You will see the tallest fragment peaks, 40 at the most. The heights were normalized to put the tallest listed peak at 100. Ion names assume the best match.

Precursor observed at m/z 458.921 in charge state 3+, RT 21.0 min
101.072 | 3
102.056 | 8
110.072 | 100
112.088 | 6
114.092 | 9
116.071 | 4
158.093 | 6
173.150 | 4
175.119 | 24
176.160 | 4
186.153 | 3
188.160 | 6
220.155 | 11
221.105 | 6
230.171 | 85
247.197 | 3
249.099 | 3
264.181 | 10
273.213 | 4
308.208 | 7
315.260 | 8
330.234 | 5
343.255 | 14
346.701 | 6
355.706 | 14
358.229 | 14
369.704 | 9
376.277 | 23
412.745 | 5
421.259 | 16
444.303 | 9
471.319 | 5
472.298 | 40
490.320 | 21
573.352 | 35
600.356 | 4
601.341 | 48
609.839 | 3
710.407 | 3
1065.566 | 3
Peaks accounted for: 376.277 y1; 490.320 y2; 343.255 b1; 472.298 b2; 601.341 b3; 369.704 b4 2+; 315.260 a1; 444.303 a2; 102.056 imm. E; 110.072 imm. H; 230.171 tag ion
Proposed peptide: [TMT6plex]-LEEHM[Oxidation]NK[TMT6plex] [0.99]
Elemental formula: C53[13C]8H101N13[15N]2O18S | Calculated monoisotopic mass: 1373.7379 Da | Bonds covered: 6 of 6 | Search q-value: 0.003 | Neutral mass: 1373.741 Da

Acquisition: Species sampled: Mus musculus. Recorded for this sample: material: skeletal muscle. Cleavage enzyme: trypsin. Data acquired on Q Exactive HF.